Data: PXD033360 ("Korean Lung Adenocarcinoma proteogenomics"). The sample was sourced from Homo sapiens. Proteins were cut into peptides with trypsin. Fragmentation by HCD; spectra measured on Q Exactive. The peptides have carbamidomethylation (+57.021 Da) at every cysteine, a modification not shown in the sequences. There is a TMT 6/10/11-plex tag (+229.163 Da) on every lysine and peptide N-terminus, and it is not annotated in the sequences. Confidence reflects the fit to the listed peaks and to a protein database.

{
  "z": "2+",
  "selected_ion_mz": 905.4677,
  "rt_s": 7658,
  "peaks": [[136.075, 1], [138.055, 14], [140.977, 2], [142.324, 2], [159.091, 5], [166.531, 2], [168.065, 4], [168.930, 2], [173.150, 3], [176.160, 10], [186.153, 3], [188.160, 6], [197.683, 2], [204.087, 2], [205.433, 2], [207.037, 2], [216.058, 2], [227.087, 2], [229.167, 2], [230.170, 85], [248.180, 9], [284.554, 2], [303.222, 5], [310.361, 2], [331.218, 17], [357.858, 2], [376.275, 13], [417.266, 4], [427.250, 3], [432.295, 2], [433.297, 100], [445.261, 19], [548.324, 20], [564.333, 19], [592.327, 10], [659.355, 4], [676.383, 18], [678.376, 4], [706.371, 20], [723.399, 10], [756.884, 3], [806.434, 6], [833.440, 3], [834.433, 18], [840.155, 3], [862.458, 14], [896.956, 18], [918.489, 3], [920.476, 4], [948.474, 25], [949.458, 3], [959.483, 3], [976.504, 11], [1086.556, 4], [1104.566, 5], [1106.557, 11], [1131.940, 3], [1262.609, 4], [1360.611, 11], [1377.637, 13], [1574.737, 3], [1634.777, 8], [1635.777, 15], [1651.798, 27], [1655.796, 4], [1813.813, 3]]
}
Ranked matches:
  TNFNQNWQDGK | 99%
Molecular formula: C74[13C]8H122N20[15N]2O24; Theoretical neutral mass: 1808.9211 Da; Precursor error: -0.2 ppm; Matched intensity: 73%; Cleavages seen: 10 of 10; Source protein: Filamin-B (FLNB, O75369); Specificity: one end was not made by the enzyme
Peaks accounted for: Imm-W at 159.091, whole tag at 230.170, a1 at 303.222, b1 at 331.218, y1 at 376.275, a2 at 417.266, b2-18 at 427.250, y2 at 433.297, b2 at 445.261, y3 at 548.324, a3 at 564.333, b3 at 592.327, y4-17 at 659.355, y4 at 676.383, a4 at 678.376, b4 at 706.371, a5 at 806.434, b5 at 834.433, y5 at 862.458, parent-17^2 at 896.956, a6 at 920.476, b6 at 948.474, y6-17 at 959.483, y6 at 976.504, y7-18 at 1086.556, y7 at 1104.566, b8 at 1262.609, b9-17 at 1360.611, b9 at 1377.637